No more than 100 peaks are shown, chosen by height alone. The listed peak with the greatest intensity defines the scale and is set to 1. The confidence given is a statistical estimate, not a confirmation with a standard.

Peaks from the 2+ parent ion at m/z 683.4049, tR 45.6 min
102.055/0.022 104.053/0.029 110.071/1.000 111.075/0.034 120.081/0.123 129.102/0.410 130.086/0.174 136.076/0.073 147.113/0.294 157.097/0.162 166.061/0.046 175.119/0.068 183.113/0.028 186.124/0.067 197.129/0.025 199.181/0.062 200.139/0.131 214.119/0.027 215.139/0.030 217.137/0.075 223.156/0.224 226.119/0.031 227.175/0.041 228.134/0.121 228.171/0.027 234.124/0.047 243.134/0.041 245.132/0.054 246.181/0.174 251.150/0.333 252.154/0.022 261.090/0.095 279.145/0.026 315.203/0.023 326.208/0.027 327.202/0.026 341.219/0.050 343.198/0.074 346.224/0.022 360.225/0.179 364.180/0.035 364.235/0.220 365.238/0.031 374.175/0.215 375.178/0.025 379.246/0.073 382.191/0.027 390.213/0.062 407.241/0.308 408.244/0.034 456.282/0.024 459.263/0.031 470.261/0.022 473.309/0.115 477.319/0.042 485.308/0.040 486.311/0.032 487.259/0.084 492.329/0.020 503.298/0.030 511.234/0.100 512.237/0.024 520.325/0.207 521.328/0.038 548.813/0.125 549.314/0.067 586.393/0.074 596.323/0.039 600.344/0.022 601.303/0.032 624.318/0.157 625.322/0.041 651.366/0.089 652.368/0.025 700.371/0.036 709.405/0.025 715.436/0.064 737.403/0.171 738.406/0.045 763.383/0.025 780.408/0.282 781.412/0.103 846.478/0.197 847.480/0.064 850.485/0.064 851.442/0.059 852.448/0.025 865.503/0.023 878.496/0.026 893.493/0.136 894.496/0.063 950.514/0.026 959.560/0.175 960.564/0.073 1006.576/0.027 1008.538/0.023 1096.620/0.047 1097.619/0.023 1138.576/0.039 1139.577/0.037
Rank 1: [Carbamyl]-LLHLMEILNVK (0.99)
Theoretical neutral mass: 1364.7850 Da; Error: +7.5 ppm; Intensity explained: 81%; Stretches of unproven order: none
Marked peaks:
110.071: Imm-H
129.102: a1
251.150: int. LH
407.241: b3
147.113: y1
780.408: b6
223.156: int. LH-CO
364.235: int. LHL
374.175: int. LME
520.325: b4
846.478: y7
360.225: y3
959.560: y8
130.086: y1-NH3
246.181: y2
157.097: b1
893.493: b7
200.139: int. LN-CO
548.813: y9²⁺
228.134: int. LN
473.309: y4
781.412: b6+i
511.234: int. HLME
261.090: int. ME
651.366: b5
487.259: int. LMEI
217.137: int. LM-CO
343.198: y3-NH3
586.393: y5
379.246: a3
960.564: y8+i
186.124: int. NV-CO
549.314: y9²⁺+i
847.480: y7+i
715.436: y6
894.496: b7+i
199.181: int. IL-CO
245.132: int. LM
341.219: int. ILN
1096.620: y9
227.175: int. IL
243.134: int. EI
521.328: b4+i
408.244: b3+i
111.075: Imm-H+i
365.238: int. LHL+i
215.139: int. EI-CO
104.053: Imm-M
1006.576: b8
228.171: y2-H2O
214.119: int. NV
382.191: int. HLM
327.202: int. LNV
375.178: int. LME+i
652.368: b5+i
456.282: y4-NH3
512.237: int. HLME+i
1097.619: y9+i
865.503: a7
470.261: int. EILN
252.154: int. LH+i
102.055: Imm-E
492.329: a4

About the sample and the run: Sample from Homo sapiens. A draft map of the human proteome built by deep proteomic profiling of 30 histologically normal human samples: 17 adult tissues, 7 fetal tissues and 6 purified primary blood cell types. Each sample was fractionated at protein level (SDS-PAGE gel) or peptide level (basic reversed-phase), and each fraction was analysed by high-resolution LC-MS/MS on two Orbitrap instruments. Experimental condition: clinical group: histologically normal; time: fetal; material: ovary; extract: basic reversed-phase peptide fractionation; method: basic reversed-phase fractionation, LTQ Orbitrap Velos; fraction: 04. Digestion protease: trypsin. The experiment used HCD for fragmentation.